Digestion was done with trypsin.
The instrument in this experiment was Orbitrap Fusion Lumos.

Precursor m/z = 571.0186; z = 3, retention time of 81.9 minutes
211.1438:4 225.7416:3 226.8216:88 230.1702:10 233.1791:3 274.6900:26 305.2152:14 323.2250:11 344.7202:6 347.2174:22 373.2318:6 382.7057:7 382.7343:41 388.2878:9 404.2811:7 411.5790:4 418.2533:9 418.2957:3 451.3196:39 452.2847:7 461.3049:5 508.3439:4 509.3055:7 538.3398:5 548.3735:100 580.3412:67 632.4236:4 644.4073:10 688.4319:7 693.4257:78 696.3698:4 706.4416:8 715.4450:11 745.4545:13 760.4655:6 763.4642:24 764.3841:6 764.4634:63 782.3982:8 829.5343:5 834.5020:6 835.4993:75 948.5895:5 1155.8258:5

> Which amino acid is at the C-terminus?
It is lysine (K).

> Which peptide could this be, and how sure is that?
(+304.21)-FGALAALGGTPK(+304.21)
Confidence: firm

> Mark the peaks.
y2^2+ 274.6900
tag ion 305.2152
y4-H2O^2+ 344.7202
y5-H2O^2+ 373.2318
y1 451.3196
b1 452.2847
b2 509.3055
y2 548.3735
b3 580.3412
y4-H2O 688.4319
b4 693.4257
y4 706.4416
y5-H2O 745.4545
y5 763.4642
b5 764.4634
b6 835.4993
b7 948.5895

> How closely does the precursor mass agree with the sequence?
Expected m/z 571.0181; deviation +0.8 ppm.

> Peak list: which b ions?
b1, b2, b3, b4, b5, b6 and b7.